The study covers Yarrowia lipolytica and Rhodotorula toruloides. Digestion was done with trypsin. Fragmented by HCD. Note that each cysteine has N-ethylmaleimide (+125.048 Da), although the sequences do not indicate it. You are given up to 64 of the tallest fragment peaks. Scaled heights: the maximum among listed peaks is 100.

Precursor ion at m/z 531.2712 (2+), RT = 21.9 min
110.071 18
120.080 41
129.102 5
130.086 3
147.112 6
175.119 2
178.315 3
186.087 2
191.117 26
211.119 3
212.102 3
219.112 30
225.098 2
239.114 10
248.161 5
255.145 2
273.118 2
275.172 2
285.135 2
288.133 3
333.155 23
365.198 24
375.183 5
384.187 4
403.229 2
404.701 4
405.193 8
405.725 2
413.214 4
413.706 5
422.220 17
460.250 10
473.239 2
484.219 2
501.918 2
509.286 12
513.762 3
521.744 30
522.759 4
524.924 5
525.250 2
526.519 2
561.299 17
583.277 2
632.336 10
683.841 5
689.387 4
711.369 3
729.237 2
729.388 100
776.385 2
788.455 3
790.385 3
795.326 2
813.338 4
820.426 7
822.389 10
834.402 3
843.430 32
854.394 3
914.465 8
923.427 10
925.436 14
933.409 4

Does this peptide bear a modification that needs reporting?
Negative.

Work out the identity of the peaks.
147.112 (y1), 275.172 (y2), 403.229 (y3), 460.250 (y4), 561.299 (y5), 632.336 (y6), 729.388 (y7), 365.198 (y7++), 843.430 (y8), 422.220 (y8++), 914.465 (y9), 219.112 (b2), 333.155 (b3), 129.102 (y1-H2O), 130.086 (y1-NH3), 413.214 (y8-H2O++), 413.706 (y8-NH3++), 484.219 (b5-NH3), 191.117 (a2), 522.759 (parent-NH3++), 186.087 (int(AN)), 212.102 (int(NP)), 384.187 (int(NPAT)), 120.080 (imm F)

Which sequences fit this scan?
#1 FANPATGQQK: secure

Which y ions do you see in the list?
y1, y2, y3, y4, y5, y6, y7, y8 and y9.

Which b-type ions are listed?
b2 and b3.

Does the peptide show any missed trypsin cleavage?
Zero.

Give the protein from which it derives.
40S ribosomal protein S6 (RHTO0S_20e01816g, A0A061BFS2, Rhodotorula toruloides), residues 5 to 14 (shared; other genes: 3).